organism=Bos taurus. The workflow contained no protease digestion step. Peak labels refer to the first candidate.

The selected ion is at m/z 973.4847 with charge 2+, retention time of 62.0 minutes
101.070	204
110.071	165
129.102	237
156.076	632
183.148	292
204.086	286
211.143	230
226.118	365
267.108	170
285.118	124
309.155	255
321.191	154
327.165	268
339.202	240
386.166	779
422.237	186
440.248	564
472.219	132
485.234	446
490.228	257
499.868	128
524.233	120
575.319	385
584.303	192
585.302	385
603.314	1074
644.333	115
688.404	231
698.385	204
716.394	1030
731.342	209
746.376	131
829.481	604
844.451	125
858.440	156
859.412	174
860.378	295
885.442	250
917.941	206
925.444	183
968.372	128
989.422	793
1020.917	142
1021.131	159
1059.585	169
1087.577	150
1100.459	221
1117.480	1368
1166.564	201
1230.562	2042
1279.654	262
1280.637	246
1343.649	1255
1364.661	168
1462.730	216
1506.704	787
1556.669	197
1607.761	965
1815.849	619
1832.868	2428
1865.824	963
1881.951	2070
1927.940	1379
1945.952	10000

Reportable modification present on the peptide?
Yes. Mods: oxidation on M11.

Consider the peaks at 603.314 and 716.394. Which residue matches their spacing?
Measured gap 113.080 versus residue mass 113.084: a match to leucine or isoleucine (L/I).

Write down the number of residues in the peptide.
16 residues in total.

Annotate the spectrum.
156.08 y1 | 285.12 y2 | 386.17 y3 | 485.23 y4 | 584.30 y5 | 731.34 y6 | 860.38 y7 | 989.42 y8 | 1117.48 y9 | 1230.56 y10 | 1343.65 y11 | 1506.70 y12 | 1607.76 y13 | 1832.87 y15 | 211.14 b2 | 339.20 b3 | 440.25 b4 | 603.31 b5 | 716.39 b6 | 829.48 b7 | 267.11 y2-18 | 1100.46 y9-17 | 1166.56 y10-64 | 1279.65 y11-64 | 859.41 y14-18^2 | 1815.85 y15-17 | 321.19 b3-18 | 422.24 b4-18 | 585.30 b5-18 | 698.39 b6-18 | 183.15 a2 | 575.32 a5 | 688.40 a6 | 1945.95 parent | 226.12 internal PQ | 309.16 internal PQT-18 | 327.17 internal PQT | 490.23 internal PQTY | 101.07 immonium Q | 110.07 immonium H

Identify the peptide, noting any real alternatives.
LPQTYIIQEEM(+15.99)VVTEH
Estimated confidence: 0.99

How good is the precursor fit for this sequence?
Calculated m/z: 973.4824; error: +2.3 ppm.

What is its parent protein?
Integral membrane protein 2C (ITM2C, A2VDN0), residues 196 to 211.